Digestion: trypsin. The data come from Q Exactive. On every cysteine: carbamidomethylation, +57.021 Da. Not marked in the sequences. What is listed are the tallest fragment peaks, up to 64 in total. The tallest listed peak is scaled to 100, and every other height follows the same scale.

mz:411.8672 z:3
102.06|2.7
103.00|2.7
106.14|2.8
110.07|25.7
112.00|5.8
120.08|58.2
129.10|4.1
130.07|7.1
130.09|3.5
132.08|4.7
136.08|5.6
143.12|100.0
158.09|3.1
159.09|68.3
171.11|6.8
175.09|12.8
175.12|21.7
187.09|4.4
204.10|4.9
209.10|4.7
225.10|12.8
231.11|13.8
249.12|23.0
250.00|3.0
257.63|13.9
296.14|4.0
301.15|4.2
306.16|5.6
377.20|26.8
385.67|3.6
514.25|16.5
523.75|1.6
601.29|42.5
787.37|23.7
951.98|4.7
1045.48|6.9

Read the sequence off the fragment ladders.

The precursor sits at m/z 411.8672 with charge 3+, so the neutral mass is 1232.580 Da.

y-ion series, C-terminus onward, starting at 19.018 (water plus a proton):
y1 175.12: +156.10 = R
y2 306.16: +131.04 = M
y3 377.20: +71.04 = A
y4 514.25: +137.05 = H
y5 601.29: +87.04 = S
y6 787.37: +186.08 = W
Spacing between the final y ion and MH+: 446.22 = an unassigned stretch

That gives <446.22>WSHAMR; these steps do not settle the rest.

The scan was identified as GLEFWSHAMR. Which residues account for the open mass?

446.22 = GLEF (calculated 446.217)
Peptide mass: 1232.576 Da (calculated).

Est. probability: 99%
Fragment matches:
E immonium: 102.06
H immonium: 110.07
F immonium: 120.08
a2: 143.12
y1-NH3: 158.09
W immonium: 159.09
b2: 171.11
y1: 175.12
internal-HA: 209.10
internal-SH: 225.10
y4(2+): 257.63
internal-SHA: 296.14
y5(2+): 301.15
y2: 306.16
y3: 377.20
y6-NH3(2+): 385.67
y4: 514.25
y5: 601.29
y6: 787.37